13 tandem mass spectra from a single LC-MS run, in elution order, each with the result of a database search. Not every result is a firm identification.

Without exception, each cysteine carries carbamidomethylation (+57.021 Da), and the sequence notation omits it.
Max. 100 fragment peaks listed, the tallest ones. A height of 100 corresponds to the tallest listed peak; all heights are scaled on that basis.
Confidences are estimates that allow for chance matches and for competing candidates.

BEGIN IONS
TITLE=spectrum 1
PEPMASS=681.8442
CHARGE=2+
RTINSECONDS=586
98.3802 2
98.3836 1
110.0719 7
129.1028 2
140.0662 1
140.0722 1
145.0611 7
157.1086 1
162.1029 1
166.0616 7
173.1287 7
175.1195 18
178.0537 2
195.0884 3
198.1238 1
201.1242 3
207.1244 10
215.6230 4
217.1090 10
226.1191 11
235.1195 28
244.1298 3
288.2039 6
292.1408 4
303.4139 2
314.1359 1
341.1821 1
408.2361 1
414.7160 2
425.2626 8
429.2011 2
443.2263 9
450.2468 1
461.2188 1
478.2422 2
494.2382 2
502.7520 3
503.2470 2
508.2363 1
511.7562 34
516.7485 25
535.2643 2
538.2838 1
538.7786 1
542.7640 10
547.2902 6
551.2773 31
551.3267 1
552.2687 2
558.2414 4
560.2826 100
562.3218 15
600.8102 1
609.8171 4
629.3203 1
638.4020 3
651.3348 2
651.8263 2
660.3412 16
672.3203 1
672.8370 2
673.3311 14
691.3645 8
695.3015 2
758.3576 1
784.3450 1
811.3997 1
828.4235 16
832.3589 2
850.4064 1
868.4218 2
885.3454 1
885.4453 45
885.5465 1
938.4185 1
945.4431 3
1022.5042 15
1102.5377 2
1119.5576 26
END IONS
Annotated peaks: Imm-H 110.07, b1 145.06, y1-H2O 157.11, y1 175.12, internal-HG 195.09, internal-PH-CO 207.12, b2-H2O 226.12, internal-PH 235.12, b2 244.13, y2 288.20, internal-PHG 292.14, b3 341.18, y3-NH3 408.24, y6^2 414.72, y3 425.26, internal-PHGH 429.20, y7^2 443.23, a4 450.25, b4 478.24, y8-H2O^2 502.75, y8-NH3^2 503.25, y8^2 511.76, b5 535.26, y9-H2O^2 551.28, internal-PHGHE 558.24, y9^2 560.28, y4 562.32, y10-H2O^2 600.81, y10^2 609.82, b6 672.32, p-H2O^2 672.84, p-NH3^2 673.33, y5 691.36, internal-PHGHEH 695.30, y6-NH3 811.40, y6 828.42, y7-NH3 868.42, y7 885.45, b8 938.42, y8 1022.50, y9-NH3 1102.54, y9 1119.56
Suggested sequence: [Carbamyl]-TVPHGHEHHLR [90%]
Bonds covered: 10 of 10
Taxon: Candidatus Nitrospira
Measured neutral mass: 1361.674 Da
Order not shown by the fragments: none

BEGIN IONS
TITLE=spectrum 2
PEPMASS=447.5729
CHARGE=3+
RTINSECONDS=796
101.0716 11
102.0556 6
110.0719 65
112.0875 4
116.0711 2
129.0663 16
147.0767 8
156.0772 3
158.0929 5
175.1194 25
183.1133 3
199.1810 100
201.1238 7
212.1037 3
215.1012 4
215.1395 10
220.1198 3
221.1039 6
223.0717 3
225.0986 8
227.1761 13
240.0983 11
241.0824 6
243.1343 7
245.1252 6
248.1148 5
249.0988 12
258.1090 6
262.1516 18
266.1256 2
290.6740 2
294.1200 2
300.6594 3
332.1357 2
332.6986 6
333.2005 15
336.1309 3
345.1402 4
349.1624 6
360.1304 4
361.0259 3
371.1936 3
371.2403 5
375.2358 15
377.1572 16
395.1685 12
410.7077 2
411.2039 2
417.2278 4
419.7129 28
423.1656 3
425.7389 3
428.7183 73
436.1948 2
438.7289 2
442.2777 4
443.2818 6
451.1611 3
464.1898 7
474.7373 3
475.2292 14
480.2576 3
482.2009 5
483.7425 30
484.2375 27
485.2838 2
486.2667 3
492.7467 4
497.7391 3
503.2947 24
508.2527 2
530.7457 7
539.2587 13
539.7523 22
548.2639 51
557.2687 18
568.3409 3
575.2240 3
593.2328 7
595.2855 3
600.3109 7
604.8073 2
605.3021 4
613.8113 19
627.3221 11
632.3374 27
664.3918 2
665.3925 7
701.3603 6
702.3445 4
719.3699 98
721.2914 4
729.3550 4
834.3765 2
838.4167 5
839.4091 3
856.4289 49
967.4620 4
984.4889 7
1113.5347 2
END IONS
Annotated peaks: Imm-Q 101.07, Imm-E 102.06, Imm-H 110.07, Imm-R-NH3 112.09, y1-NH3 158.09, y1 175.12, internal-LS-H2O 183.11, a2 199.18, internal-LS 201.12, internal-IE-CO 215.14, internal-HS 225.10, b2 227.18, internal-EQ-H2O 240.10, internal-IE 243.13, y2-NH3 245.13, internal-EQ 258.11, y2 262.15, internal-QH 266.13, internal-SEQ 345.14, internal-IEQ 371.19, y3 375.24, internal-EQH-H2O 377.16, internal-EQH 395.17, y7-H2O^2 419.71, y7^2 428.72, internal-EQHS 482.20, y8-H2O^2 483.74, y8-NH3^2 484.24, y4-H2O 485.28, y4-NH3 486.27, y8^2 492.75, y4 503.29, internal-IEQH 508.25, y9-H2O^2 548.26, y9^2 557.27, y10-H2O^2 604.81, y10-NH3^2 605.30, y10^2 613.81, y5 632.34, y6-H2O 701.36, y6-NH3 702.34, y6 719.37, y7-H2O 838.42, y7-NH3 839.41, y7 856.43, y8-NH3 967.46, y8 984.49, y9 1113.53
Suggested sequence: LIEQHSEQLSR picked at isotope +1 [99%]
Bonds covered: 10 of 10
Taxon: Candidatus Nitrospira
Measured neutral mass: 1339.697 Da (M+1 peak)
Order not shown by the fragments: none

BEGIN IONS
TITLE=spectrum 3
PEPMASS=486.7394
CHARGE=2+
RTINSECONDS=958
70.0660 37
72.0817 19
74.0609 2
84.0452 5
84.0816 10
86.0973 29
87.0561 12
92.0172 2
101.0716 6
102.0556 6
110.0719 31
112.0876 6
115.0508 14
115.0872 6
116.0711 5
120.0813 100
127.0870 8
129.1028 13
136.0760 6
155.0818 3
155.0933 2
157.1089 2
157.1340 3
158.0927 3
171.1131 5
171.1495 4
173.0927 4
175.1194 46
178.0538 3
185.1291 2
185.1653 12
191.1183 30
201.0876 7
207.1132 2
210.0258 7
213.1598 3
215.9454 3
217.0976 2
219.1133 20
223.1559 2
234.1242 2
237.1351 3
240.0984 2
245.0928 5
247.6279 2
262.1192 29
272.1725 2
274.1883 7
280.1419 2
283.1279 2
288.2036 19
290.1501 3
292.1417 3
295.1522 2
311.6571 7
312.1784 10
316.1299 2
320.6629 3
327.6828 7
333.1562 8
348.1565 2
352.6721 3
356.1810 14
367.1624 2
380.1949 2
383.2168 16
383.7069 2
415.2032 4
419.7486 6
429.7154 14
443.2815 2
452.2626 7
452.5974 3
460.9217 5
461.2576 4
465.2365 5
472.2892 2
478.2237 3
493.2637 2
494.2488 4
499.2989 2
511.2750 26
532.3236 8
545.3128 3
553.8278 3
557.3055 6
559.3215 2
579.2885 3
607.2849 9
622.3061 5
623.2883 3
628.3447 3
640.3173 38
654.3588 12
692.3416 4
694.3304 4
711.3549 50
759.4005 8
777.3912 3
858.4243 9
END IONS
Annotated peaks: Imm-E-H2O 84.05, a1 87.06, Imm-Q 101.07, Imm-E 102.06, Imm-H 110.07, Imm-R-NH3 112.09, b1 115.05, Imm-F 120.08, y1-H2O 157.11, y1-NH3 158.09, internal-AE-CO 173.09, y1 175.12, internal-FA-CO 191.12, internal-AE 201.09, internal-FA 219.11, a2 234.12, y4-NH3^2 247.63, b2 262.12, y2-NH3 295.15, y5-H2O^2 311.66, y2 312.18, y5^2 320.66, b3 333.16, internal-FAE 348.16, y6^2 356.18, y3 383.22, y7^2 429.72, p-NH3^2 478.22, y4-H2O 493.26, y4-NH3 494.25, y4 511.28, y5-H2O 622.31, y5-NH3 623.29, y5 640.32, y6-NH3 694.33, y6 711.35, y7 858.42
Suggested sequence: [Carbamyl]-AFAEQAHR [85%]
Bonds covered: 7 of 7
Taxon: Candidatus Nitrospira
Measured neutral mass: 971.464 Da
Order not shown by the fragments: none

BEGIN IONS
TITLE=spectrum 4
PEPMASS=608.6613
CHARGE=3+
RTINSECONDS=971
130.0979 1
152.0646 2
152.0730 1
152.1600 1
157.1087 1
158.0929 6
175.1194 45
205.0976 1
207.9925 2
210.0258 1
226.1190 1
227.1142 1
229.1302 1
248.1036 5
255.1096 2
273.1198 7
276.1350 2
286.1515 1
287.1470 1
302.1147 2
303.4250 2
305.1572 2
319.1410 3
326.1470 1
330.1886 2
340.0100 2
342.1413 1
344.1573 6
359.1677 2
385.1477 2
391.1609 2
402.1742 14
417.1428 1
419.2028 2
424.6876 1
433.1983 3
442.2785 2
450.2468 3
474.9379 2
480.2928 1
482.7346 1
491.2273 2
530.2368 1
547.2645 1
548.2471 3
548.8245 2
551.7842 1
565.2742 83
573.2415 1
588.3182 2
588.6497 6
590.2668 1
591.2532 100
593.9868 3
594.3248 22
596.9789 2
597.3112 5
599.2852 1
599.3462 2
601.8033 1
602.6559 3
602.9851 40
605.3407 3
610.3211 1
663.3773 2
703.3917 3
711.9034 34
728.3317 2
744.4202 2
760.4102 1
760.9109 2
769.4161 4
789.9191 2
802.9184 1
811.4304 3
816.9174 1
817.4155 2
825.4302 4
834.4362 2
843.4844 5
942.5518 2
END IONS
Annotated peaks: y1-H2O 157.11, y1-NH3 158.09, y1 175.12, y2-NH3 229.13, b2 287.15, b3-NH3 385.15, b3 402.17, b7-NH3^2 424.69, b7^2 433.20, y4 442.28, y12^3 474.94, y8^2 480.29, b8^2 482.73, y9^2 548.82, y5-NH3 588.32, y10^2 599.35, b10-NH3^2 601.80, p-H2O^3 602.66, p-NH3^3 602.99, y5 605.34, b10^2 610.32, y11^2 663.38, y12-NH3^2 703.39, y12^2 711.90, b6 728.33, y6-NH3 744.42, y13-H2O^2 760.41, y13-NH3^2 760.91, y13^2 769.42, b13^2 789.92, b14-NH3^2 816.92, b14-NH3^2 13C 817.42, b14^2 825.43, y7-NH3 843.48, y8-NH3 942.55
Suggested sequence: [Carbamyl]-SRDPQTHVVRYPVAR [70%]
Measured neutral mass: 1822.962 Da

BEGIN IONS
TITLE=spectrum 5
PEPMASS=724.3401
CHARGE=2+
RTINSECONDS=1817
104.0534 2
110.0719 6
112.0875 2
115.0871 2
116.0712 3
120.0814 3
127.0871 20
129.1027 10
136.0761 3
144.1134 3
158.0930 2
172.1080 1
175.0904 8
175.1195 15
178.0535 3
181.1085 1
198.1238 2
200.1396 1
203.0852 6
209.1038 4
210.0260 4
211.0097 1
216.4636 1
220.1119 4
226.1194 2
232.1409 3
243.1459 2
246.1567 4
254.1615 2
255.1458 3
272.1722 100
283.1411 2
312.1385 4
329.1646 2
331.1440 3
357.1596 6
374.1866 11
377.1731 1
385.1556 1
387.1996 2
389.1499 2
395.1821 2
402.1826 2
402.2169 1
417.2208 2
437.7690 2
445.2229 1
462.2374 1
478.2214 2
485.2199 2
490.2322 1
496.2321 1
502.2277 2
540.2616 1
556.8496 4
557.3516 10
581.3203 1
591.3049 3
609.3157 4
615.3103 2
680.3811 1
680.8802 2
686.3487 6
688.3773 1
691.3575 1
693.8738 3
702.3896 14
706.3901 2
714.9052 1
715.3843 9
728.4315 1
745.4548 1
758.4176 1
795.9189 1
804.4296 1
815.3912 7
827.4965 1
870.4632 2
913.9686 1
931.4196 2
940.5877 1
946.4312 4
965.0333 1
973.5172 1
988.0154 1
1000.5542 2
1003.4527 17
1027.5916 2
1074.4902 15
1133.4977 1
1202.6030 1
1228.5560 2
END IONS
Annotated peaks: Imm-M 104.05, Imm-R-NH3 112.09, y1-NH3 158.09, a2 175.09, y1 175.12, b2 203.09, internal-K[Carbamyl]A 243.15, y2-H2O 254.16, y2-NH3 255.15, y2 272.17, b3-NH3 357.16, b3 374.19, y3 387.20, internal-AGME 389.15, b4 445.22, b5-NH3 485.22, y4 502.23, y5 615.31, y6 686.35, y7 815.39, y9 1003.45, y10 1074.49, y11-NH3 1228.56
Suggested sequence: AMK[Carbamyl]AGMEALDDPR [90%]
Bonds covered: 10 of 12
Taxon: Candidatus Nitrospira
Measured neutral mass: 1446.666 Da
Order not shown by the fragments: A1-M2, G5-M6

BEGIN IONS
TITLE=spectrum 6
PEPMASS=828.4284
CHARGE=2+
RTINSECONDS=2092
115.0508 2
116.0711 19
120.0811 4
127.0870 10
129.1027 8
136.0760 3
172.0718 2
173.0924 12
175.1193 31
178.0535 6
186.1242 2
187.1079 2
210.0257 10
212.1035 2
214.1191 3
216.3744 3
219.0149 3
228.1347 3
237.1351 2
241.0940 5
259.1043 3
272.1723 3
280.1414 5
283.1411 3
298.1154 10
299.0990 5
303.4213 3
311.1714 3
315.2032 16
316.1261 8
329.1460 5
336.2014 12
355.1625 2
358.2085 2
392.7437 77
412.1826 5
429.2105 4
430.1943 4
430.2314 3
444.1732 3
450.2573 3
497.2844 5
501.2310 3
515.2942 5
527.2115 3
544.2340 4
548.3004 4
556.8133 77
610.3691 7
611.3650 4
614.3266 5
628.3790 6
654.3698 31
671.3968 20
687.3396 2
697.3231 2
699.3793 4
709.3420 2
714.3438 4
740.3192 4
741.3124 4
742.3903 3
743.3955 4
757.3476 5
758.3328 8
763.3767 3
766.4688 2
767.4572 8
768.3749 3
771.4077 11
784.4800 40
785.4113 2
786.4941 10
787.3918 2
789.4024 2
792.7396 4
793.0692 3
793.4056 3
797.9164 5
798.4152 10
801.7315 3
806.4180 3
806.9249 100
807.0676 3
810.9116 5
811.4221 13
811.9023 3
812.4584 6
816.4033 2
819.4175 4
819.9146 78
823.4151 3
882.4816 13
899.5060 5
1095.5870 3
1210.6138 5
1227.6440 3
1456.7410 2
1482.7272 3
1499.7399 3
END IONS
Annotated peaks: b1 115.05, b2 172.07, internal-AT 173.09, y1 175.12, internal-NV-CO 186.12, internal-NV 214.12, b3-H2O 241.09, b3 259.10, b4-H2O 298.12, b4 316.13, internal-DNV 329.15, b5 429.21, internal-DNVD 444.17, y8^2 450.26, internal-PAATR 497.28, b6 544.23, y10-NH3^2 548.30, y10^2 556.81, y11^2 614.33, y6-NH3 654.37, y6 671.40, y13^2 699.38, b8-NH3 740.32, b8 757.35, y7-H2O 766.47, y7-NH3 767.46, y15^2 771.41, y7 784.48, p-H2O^2 819.42, p-NH3^2 819.91, y8-NH3 882.48, y8 899.51, y10-NH3 1095.59, y11-NH3 1210.61, y11 1227.64
Suggested sequence: [Carbamyl]-AGSGLDNVDIPAATRR [75%]
Measured neutral mass: 1654.842 Da

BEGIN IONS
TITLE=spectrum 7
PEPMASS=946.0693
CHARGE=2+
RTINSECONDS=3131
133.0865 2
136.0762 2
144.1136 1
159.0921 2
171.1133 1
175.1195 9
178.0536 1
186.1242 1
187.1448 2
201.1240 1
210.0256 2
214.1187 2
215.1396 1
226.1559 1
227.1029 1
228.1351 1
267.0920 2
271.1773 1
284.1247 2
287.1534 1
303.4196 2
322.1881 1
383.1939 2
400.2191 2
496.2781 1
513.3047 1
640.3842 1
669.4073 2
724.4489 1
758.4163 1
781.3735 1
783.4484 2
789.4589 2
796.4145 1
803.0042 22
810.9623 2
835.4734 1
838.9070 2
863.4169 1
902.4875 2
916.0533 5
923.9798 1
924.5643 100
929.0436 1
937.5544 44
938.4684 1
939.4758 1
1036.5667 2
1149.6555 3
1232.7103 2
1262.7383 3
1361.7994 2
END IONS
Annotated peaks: a1 144.11, y1 175.12, b3-NH3 383.19, b3 400.22, b4-NH3 496.28, b4 513.30, y11^2 640.38, y6 669.41, y7 783.45, y14^2 803.00, p-NH3^2 937.55, y9-NH3 1036.57, y10-NH3 1149.66, y11-NH3 1262.74, y12-NH3 1361.80
Suggested sequence: K[Carbamyl]DLLVILNRNPLNVAR [25%]; alternatively [Carbamyl]-KDLLVILNRNPLNVAR [15%]
The peaks do not settle the modification site.
Measured neutral mass: 1890.124 Da

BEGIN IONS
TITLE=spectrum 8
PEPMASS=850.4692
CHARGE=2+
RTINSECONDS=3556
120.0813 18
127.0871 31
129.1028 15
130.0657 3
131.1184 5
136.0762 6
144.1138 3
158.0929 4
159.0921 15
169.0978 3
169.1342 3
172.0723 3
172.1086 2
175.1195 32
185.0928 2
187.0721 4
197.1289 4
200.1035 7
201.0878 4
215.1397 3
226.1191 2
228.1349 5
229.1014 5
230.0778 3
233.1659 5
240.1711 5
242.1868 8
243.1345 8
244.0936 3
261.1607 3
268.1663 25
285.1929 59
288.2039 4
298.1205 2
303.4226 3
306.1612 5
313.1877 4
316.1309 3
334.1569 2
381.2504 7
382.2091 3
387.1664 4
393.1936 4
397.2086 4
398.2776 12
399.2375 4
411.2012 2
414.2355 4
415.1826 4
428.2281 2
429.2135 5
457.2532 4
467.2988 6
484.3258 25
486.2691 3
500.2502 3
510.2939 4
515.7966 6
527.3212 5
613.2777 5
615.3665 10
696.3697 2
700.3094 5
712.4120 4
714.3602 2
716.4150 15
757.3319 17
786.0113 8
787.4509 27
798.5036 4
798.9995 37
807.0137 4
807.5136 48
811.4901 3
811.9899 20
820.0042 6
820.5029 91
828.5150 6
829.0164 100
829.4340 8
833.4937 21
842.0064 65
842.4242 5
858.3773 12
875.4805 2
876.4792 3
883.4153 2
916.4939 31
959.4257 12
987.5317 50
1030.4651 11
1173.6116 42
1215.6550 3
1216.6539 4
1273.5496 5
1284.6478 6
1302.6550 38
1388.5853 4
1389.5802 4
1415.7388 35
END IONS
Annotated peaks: y1-NH3 158.09, Imm-W 159.09, y1 175.12, b2-NH3 268.17, b2 285.19, y2 288.20, b3-NH3 381.25, internal-EWA 387.17, b3 398.28, internal-IEW-H2O 411.20, internal-K[Carbamyl]IE 414.24, internal-IEW 429.21, y4-NH3 467.30, y4 484.33, internal-IEWA 500.25, b4-NH3 510.29, b4 527.32, y5 615.37, b5-NH3 696.37, y6 716.42, y7 787.45, y8 916.49, y9 987.53, y10 1173.61, y11-H2O 1284.65, y11 1302.66, y12 1415.74
Suggested sequence: LK[Carbamyl]IEWAEATMPVLR [85%]
Bonds covered: 11 of 13
Taxon: Candidatus Nitrospira
Measured neutral mass: 1698.924 Da
Order not shown by the fragments: L1-K2, P11-V12

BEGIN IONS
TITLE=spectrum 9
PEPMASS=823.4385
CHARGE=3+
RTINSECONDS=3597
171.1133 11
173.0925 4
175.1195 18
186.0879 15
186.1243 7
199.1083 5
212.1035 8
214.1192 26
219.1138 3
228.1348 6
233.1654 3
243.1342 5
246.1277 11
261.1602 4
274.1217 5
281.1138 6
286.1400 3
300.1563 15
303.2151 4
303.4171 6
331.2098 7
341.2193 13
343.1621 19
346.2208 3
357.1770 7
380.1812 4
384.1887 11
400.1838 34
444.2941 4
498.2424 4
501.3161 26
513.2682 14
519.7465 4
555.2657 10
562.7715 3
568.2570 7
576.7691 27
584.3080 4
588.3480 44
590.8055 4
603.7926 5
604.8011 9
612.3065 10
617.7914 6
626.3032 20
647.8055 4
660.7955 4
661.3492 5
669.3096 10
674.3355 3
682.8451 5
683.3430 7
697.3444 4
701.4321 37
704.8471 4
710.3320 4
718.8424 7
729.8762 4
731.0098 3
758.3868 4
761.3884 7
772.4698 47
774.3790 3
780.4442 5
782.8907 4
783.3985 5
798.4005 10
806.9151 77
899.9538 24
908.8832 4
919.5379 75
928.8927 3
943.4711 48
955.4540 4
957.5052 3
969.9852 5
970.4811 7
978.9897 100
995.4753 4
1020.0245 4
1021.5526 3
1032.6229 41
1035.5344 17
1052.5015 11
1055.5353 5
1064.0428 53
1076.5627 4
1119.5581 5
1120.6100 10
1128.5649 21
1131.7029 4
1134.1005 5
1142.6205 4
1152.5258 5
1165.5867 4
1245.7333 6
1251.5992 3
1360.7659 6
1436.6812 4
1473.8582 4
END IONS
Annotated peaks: y1 175.12, b2 186.09, internal-GLG 228.13, y3 331.21, internal-LDN 343.16, b4 384.19, y4 444.29, y5 501.32, y6 588.35, b12-NH3^2 660.80, b12^2 669.31, y7 701.43, b13-NH3^2 710.33, b13^2 718.84, y8 772.47, y9 919.54, y18^2 957.51, y10 1032.62, y12 1245.73, y13 1360.77, b13 1436.68, y14 1473.86
Suggested sequence: ANPTK[Carbamyl]SSEHLDNVLFALSGLGVR [90%]
Bonds covered: 16 of 22
Taxon: Candidatus Nitrospira
Measured neutral mass: 2467.294 Da
Order not shown by the fragments: A1-N2, P3-T4, S6-H9, G21-V22

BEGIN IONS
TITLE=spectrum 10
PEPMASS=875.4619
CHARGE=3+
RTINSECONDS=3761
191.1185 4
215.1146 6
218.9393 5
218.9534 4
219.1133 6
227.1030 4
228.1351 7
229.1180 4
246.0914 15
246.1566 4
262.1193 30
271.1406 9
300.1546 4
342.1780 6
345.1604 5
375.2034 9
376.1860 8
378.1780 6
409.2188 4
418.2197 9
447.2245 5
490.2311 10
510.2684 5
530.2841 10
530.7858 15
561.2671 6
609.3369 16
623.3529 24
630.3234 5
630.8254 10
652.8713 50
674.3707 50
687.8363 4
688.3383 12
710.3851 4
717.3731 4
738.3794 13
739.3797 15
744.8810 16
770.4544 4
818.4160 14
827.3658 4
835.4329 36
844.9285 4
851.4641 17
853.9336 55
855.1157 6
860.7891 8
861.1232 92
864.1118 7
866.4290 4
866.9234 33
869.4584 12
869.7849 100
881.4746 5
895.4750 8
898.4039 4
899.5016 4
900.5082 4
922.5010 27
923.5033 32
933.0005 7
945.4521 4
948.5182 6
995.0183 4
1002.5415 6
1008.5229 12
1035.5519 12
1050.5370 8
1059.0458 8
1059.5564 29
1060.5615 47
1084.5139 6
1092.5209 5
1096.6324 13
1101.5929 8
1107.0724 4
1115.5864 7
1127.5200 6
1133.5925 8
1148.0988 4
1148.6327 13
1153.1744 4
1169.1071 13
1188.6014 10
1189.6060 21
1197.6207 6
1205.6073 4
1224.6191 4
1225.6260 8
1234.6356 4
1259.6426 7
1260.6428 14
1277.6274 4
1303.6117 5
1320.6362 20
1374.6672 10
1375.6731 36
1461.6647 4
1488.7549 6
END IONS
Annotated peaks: y2-NH3 215.11, b2 271.14, b3 342.18, internal-FLD 376.19, y3-NH3 378.18, y7-H2O^2 409.22, y7^2 418.22, internal-AFLD 447.22, y5 609.34, y11^2 652.87, y12^2 710.39, y6 738.38, y7 835.43, p-H2O^3 869.46, p-NH3^3 869.78, b15^2 895.48, y16^2 933.00, b8 945.45, y8 948.52, y17-NH3^2 1002.54, b17^2 1008.52, y9 1035.55, b18-NH3^2 1050.54, b18^2 1059.05, y18-H2O^2 1059.56, b9 1092.52, b19-NH3^2 1107.07, b19^2 1115.59, y19-NH3^2 1133.59, y10 1148.63, y20-NH3^2 1169.11, b10 1205.61, b21^2 1225.63, b11-NH3 1303.61, b11 1320.64
Suggested sequence: [Carbamyl]-VQAFDRNAFLDRLSLPETIYGR [80%]
Measured neutral mass: 2623.364 Da

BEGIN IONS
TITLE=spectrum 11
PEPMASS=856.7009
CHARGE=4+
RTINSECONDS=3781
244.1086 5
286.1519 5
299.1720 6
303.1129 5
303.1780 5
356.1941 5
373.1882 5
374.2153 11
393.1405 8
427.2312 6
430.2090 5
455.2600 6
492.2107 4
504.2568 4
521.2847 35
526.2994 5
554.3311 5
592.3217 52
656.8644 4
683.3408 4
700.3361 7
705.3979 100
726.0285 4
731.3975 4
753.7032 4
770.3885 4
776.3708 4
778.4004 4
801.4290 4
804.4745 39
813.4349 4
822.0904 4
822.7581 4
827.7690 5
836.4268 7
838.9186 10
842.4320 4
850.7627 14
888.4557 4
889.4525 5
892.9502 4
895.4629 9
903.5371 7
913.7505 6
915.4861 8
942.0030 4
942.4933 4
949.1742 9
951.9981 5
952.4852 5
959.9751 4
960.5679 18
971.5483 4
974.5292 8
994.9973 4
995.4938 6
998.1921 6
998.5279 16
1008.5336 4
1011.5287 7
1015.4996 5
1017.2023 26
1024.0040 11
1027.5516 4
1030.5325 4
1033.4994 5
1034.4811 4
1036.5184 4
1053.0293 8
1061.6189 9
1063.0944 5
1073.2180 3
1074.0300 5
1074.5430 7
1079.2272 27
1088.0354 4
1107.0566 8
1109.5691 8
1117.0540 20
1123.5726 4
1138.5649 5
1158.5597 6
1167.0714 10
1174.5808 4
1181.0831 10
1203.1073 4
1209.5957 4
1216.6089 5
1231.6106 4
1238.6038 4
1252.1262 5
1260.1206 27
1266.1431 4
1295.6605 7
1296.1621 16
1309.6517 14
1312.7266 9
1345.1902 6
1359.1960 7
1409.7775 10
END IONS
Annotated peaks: internal-WG 244.11, y2-NH3 286.15, y2 303.18, b3 373.19, y3 374.22, b4 430.21, y4-NH3 504.26, y4 521.28, y5 592.32, y6 705.40, y21^3 801.43, y7 804.47, b16^2 888.46, y8 903.54, y25^3 915.49, y26^3 949.17, y9 960.57, y27^3 998.19, y27^3 13C 998.53, y28^3 1017.20, b19^2 1053.03, y10 1061.62, y29^3 1079.23, b20^2 1117.05, b11-H2O 1158.56, b21^2 1181.08, b22^2 1231.61, b23^2 1260.12, b24^2 1309.65, b25^2 1359.20
Suggested sequence: SVWGFTGGLDRDNTLRSELQQTGVVLAFAQR picked at isotope +2 [99%]
Bonds covered: 18 of 30
Taxon: Candidatus Nitrospira
Measured neutral mass: 3422.774 Da (M+2 peak)
Order not shown by the fragments: S1-V2, G7-D10, R11-R16, S17-L19, Q30-R31

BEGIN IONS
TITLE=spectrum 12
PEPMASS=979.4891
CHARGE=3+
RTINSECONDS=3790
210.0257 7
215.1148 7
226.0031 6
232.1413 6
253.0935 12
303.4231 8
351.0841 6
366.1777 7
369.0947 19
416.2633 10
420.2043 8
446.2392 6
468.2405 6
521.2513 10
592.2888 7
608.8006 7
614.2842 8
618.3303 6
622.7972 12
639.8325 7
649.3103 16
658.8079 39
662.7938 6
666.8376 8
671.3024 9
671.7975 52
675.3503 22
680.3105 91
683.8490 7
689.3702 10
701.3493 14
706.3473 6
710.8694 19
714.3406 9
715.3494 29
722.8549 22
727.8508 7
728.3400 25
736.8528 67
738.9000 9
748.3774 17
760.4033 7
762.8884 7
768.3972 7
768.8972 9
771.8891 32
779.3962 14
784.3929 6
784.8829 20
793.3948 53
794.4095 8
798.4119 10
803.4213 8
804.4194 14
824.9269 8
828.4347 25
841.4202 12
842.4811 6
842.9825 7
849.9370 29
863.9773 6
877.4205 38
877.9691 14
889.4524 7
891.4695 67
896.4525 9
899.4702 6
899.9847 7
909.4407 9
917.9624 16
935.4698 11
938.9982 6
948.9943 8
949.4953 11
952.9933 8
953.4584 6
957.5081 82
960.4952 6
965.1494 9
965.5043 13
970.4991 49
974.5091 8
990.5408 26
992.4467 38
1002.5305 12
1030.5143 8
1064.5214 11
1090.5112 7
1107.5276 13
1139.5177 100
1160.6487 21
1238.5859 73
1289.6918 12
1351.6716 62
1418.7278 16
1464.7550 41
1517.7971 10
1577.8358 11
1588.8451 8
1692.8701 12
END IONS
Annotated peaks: y2-NH3 215.11, y2 232.14, internal-HD 253.09, y7-NH3^2 366.18, y4 420.20, y5 521.25, b9-NH3^2 614.28, b9^2 622.80, y6 649.31, b10-H2O^2 671.30, b10-NH3^2 671.80, b5 675.35, b10^2 680.31, b11-H2O^2 727.85, b11-NH3^2 728.34, b11^2 736.85, y7 748.38, b12-H2O^2 784.39, b12-NH3^2 784.88, b12^2 793.39, b13-NH3^2 841.42, b13^2 849.94, y8 877.42, b14^2 899.47, y9 992.45, b16^2 1030.51, b8 1107.53, y10 1139.52, y11 1238.59, y12 1351.67, y13 1464.76, y14 1577.84, y15 1692.87
Suggested sequence: ELREFCTK[Carbamyl]HDILLVFDEVQTGMGR [90%]
Bonds covered: 15 of 23
Taxon: Candidatus Nitrospira
Measured neutral mass: 2935.445 Da
Order not shown by the fragments: E1-F5, C6-K8, G21-M22, G23-R24

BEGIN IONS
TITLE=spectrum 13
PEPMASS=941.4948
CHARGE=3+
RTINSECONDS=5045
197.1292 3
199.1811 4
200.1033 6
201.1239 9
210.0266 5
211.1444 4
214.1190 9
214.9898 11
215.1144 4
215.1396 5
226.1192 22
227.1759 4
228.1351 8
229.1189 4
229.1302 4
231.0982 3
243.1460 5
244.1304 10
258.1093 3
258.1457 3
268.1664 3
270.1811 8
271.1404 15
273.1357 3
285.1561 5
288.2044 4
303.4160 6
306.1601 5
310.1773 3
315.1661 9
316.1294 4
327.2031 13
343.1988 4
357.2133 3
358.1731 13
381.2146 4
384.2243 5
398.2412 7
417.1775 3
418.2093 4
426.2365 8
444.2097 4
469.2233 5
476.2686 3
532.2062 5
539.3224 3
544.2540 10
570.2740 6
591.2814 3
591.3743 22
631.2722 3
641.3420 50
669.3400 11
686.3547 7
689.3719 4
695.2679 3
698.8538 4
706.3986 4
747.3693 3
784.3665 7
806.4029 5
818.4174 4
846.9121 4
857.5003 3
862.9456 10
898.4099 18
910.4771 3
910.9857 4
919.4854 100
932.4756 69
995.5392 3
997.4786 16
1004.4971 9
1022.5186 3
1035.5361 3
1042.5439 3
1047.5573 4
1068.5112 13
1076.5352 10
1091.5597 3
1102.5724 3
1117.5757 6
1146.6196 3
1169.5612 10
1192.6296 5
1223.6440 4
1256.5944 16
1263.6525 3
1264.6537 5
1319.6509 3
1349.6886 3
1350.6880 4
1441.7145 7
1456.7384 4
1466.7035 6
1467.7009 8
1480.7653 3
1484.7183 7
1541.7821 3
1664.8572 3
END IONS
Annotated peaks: -
Suggested sequence: no peptide assigned
Measured neutral mass: 2821.463 Da

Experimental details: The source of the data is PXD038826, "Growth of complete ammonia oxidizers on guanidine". This one is from Candidatus Nitrospira inopinata. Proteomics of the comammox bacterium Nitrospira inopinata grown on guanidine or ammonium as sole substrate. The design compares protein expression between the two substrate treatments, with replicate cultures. Enzyme used for proteolysis: trypsin. Note that the data were acquired on Q Exactive HF with HCD fragmentation.